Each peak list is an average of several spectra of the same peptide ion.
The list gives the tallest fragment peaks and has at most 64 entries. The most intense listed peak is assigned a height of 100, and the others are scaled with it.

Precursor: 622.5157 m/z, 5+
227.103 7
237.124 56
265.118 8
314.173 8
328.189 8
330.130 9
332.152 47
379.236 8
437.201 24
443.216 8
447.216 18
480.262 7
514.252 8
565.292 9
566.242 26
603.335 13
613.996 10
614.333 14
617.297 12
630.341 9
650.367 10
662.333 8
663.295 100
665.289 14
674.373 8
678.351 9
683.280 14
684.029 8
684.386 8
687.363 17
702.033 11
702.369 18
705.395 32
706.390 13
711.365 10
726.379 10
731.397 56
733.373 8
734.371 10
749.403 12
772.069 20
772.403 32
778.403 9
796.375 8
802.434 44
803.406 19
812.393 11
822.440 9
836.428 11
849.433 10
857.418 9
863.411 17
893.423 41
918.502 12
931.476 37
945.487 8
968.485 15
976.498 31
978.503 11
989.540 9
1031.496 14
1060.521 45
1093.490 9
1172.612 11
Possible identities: {"TYDNLADKIAIHLN(+0.98)DTHPVLSIPEMMR": 0.65, "TYDN(+0.98)LADKIAIHLNDTHPVLSIPEMMR": 0.25}
The peaks do not settle the modification site.
Protein match: Glycogen phosphorylase (glgP, P0AC86); Location: 307-333; Protein's organism: Escherichia coli
Identified fragments, taking the likeliest candidate: [(663.30, "y5"), (237.12, "a2"), (332.15, "y5^2"), (976.50, "y8"), (566.24, "y4"), (437.20, "y3"), (863.41, "y7"), (1172.61, "y10"), (726.38, "b13-NH3^2"), (678.35, "b12^2"), (778.40, "b21^3"), (265.12, "b2")]

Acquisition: Species sampled: Escherichia coli. MS2 fragmentation method: HCD.